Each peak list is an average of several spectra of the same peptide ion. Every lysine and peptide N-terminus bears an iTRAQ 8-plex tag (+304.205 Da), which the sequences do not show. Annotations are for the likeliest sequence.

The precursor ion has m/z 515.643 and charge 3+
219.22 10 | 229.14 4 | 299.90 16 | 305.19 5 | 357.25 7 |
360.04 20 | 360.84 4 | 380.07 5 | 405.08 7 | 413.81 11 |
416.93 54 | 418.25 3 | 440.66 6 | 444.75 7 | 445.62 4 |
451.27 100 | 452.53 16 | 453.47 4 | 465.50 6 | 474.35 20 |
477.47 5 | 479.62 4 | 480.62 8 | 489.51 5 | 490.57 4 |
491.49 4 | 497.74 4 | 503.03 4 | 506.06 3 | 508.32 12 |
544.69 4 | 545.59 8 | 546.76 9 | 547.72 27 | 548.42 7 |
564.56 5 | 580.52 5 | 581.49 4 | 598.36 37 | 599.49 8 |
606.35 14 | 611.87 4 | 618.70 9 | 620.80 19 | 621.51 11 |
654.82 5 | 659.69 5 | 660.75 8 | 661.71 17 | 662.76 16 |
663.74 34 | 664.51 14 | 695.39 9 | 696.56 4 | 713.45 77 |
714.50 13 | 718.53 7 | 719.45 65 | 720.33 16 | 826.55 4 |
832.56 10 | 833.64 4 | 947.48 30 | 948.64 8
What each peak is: 451.27 y1 +K, 598.36 y2 +F, 299.90 y2 2+, 713.45 y3 +D, 357.25 y3 2+, 826.55 y4 +I, 413.81 y4 2+, 606.35 b3 +TAE, 719.45 b4 +L, 832.56 b5 +I, 416.93 b5 2+, 947.48 b6 +D, 474.35 b6 2+, 547.72 b7 2+ +F, 695.39 y3-H2O, 599.49 y2 iso1, 696.56 y3-H2O iso1, 714.50 y3 iso1, 720.33 b4 iso1, 833.64 b5 iso1, 948.64 b6 iso1
Rank 1: TAELIDFK
Match probability: 99%
Molecular formula: C57[13C]14H117N15[15N]2O20
Protein: Cystathionine gamma-synthase 1, chloroplastic (CGS1, P55217)
Protein's organism: Arabidopsis thaliana

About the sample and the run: Species: Arabidopsis thaliana. Fragmented by CID. Low-resolution MS/MS; allow 0.5 m/z on fragment masses.